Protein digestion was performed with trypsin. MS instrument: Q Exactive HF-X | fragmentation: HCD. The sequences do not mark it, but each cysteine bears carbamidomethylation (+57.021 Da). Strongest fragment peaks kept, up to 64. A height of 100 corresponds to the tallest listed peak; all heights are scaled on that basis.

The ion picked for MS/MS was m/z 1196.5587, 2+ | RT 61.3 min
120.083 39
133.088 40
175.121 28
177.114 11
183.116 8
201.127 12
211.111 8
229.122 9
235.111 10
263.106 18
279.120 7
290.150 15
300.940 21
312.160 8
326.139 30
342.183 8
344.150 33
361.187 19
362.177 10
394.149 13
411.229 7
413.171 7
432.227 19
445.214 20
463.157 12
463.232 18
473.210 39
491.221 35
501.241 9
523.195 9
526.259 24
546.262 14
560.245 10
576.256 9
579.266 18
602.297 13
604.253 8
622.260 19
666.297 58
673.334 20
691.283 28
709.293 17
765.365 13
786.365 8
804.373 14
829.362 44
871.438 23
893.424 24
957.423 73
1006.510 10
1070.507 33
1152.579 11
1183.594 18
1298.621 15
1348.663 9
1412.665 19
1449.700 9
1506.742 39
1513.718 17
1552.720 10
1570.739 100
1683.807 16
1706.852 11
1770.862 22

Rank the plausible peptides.
EVDFMSIGTNDLIQYSM[+15.9949]AADR [firm, 99%]

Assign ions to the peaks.
y1 (175.121); y2 (290.150); y3 (361.187); y4 (432.227); y5 (579.266); y6 (666.297); y7 (829.362); y8 (957.423); y9 (1070.507); y10 (1183.594); y11 (1298.621); y12 (1412.665); y13 (1513.718); y14 (1570.739); y16 (1770.862); b2 (229.122); b3 (344.150); b4 (491.221); b5 (622.260); b6 (709.293); y6-64 (602.297); y7-64 (765.365); y8-64 (893.424); y9-64 (1006.510); y12-64 (1348.663); y14-64 (1506.742); y14-18 (1552.720); y16-64 (1706.852); b2-18 (211.111); b3-18 (326.139); b4-18 (473.210); b5-18 (604.253); b6-18 (691.283); b7-18 (804.373); a2 (201.127); int DF-28 (235.111); int DF (263.106); int FM (279.120); int VDF (362.177); int DFM (394.149); immonium F (120.083)